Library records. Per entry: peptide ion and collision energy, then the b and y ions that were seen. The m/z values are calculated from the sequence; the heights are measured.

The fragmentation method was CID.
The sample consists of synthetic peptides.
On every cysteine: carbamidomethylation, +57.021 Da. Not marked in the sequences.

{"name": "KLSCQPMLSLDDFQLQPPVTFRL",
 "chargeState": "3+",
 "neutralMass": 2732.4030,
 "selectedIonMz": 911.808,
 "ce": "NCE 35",
 "masses": [829.493, 952.966, 1099.553, 415.250, 536.319, 888.937, 957.552, 832.395, 945.012, 958.485, 1223.611, 617.308, 732.440, 1070.636, 1904.924, 845.401, 288.203, 435.271, 489.249, 635.388, 768.365, 844.954, 1001.492, 1198.694, 1535.723, 366.724, 714.360, 788.412, 1045.517, 1059.059, 1158.601, 1776.866],
 "heights": [100, 65, 21, 19, 19, 19, 14, 11, 11, 10, 9, 6, 6, 6, 6, 5, 3, 2, 2, 2, 2, 2, 2, 2, 2, 1, 1, 1, 1, 1, 1, 1],
 "ann": ["y7", "b16++", "b19++", "y7++", "y4", "b15++", "y8", "b14++", "y16++", "b8", "b21++", "b5", "y6", "y9", "b16", "b7", "y2", "y3", "b4", "y5", "b13++", "y14++", "b17++", "y10", "b13", "y6++", "b6", "y13++", "b9", "y18++", "b10", "b15"]}

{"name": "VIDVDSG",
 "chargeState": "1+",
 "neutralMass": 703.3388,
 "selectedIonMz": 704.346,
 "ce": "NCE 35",
 "masses": [542.282, 629.314, 427.255, 328.187, 492.194, 213.160, 377.167, 278.098, 605.278],
 "heights": [100, 73, 52, 47, 21, 6, 6, 5, 4],
 "ann": ["b5", "b6", "b4", "b3", "y5", "b2", "y4", "y3", "y6"]}

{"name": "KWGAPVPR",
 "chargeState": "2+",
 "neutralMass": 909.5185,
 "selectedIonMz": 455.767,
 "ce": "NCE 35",
 "masses": [782.431, 596.352, 468.293, 315.182, 443.240, 270.650, 391.719, 539.330, 298.679, 639.361, 272.172, 540.293],
 "heights": [100, 70, 31, 9, 8, 6, 6, 5, 3, 3, 2, 2],
 "ann": ["y7", "y6", "y4", "b2", "b4", "b5++", "y7++", "y5", "y6++", "b6", "y2", "b5"]}

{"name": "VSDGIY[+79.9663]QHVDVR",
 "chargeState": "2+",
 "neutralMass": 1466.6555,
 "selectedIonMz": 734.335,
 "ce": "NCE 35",
 "masses": [684.801, 274.187, 1194.483, 583.771, 641.285, 996.430, 555.261, 389.214, 625.342, 1079.456, 540.232, 715.270, 472.240, 488.283, 498.719, 980.387, 1293.551, 647.279, 753.400, 359.156, 490.697, 597.745, 843.328, 1109.514, 1166.535, 302.135, 1281.562, 377.204],
 "heights": [100, 94, 83, 78, 53, 51, 25, 22, 22, 22, 19, 17, 15, 15, 15, 15, 13, 12, 12, 11, 11, 10, 9, 7, 7, 4, 4, 2],
 "ann": ["y11++", "y2", "b10", "y9++", "y10++", "y7", "y8++", "y3", "y5", "b9", "b9++", "b6", "b5", "y4", "y7++", "b8", "b11", "b11++", "y6", "b4", "b8++", "b10++", "b7", "y8", "y9", "b3", "y10", "y6++"]}

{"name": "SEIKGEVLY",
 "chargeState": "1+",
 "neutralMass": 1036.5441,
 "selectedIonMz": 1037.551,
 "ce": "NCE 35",
 "masses": [856.477, 743.393, 821.477, 644.325, 708.393, 458.261, 515.282, 330.166],
 "heights": [100, 57, 23, 19, 18, 3, 3, 2],
 "ann": ["b8", "b7", "y7", "b6", "y6", "b4", "b5", "b3"]}

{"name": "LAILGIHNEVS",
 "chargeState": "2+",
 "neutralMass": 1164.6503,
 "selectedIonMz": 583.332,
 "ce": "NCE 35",
 "masses": [530.811, 481.277, 961.547, 755.368, 868.452, 298.213, 411.297, 468.318, 491.272, 981.536, 1060.615, 185.128, 205.118, 698.347, 718.461, 526.790],
 "heights": [100, 38, 31, 15, 7, 6, 5, 4, 4, 3, 3, 2, 2, 2, 2, 1],
 "ann": ["b10++", "b9++", "b9", "y7", "y8", "b3", "b4", "b5", "y9++", "y9", "b10", "b2", "y2", "y6", "b7", "y10++"]}